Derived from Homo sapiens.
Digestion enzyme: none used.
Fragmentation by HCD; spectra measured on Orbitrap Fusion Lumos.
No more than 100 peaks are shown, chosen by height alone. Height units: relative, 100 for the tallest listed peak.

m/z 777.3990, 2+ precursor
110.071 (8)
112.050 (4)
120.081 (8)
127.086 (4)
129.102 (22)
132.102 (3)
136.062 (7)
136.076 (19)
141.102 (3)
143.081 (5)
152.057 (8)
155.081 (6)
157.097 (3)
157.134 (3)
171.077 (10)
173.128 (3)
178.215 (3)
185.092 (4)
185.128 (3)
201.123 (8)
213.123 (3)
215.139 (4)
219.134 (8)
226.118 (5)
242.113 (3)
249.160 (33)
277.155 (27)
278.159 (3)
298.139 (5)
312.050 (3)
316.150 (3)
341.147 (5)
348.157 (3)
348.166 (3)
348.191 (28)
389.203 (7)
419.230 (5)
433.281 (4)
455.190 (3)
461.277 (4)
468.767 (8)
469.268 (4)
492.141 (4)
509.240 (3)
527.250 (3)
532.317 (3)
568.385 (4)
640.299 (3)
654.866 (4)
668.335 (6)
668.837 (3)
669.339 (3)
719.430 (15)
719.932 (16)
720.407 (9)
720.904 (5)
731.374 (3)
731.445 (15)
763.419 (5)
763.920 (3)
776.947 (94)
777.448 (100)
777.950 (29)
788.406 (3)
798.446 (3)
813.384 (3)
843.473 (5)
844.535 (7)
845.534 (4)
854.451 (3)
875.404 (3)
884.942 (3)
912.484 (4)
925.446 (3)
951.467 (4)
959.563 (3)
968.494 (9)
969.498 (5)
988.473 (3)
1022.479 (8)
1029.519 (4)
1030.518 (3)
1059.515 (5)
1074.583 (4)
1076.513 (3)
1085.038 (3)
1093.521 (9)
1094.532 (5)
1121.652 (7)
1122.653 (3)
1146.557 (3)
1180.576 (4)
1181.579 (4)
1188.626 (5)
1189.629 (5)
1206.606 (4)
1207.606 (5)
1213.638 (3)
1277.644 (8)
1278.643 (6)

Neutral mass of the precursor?
1552.783 Da, from (m/z − 1.00728) × 2.

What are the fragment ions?
y1 +L = 132.10; y2 +S = 219.13; y9 = 1022.48; y10 +A = 1093.52; y11 +I = 1206.61; y12 +A = 1277.64; b2 +IY = 277.16; b3 +A = 348.19; b4 +I = 461.28; b5 +A = 532.32; b7 +KA = 731.45; b8 +I = 844.54; b9 +D = 959.56; b10 +D = 1074.58; b11 +N = 1188.63; b12²⁺ +M[Oxidation] = 668.34; y2-H2O = 201.12; y3-H2O = 348.16; y10-CH4SO = 1029.52; y12-CH4SO = 1213.64; a2 = 249.16; a4 = 433.28; int(YAIA) = 419.23; int(DDNM[Oxidation]) = 492.14; Imm-Y = 136.08; b2 13C = 278.16; b12²⁺ 13C = 668.84; b12²⁺ 13C2 = 669.34; b8 13C = 845.53; y10-CH4SO 13C = 1030.52; y10 13C = 1094.53; b11 13C = 1189.63; y11 13C = 1207.61; y12 13C = 1278.64

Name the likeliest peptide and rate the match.
1. IYAIAKAIDDNM[Oxidation]SL	99%

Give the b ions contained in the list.
b2, b3, b4, b5, b7, b8, b9, b10, b11 and b12.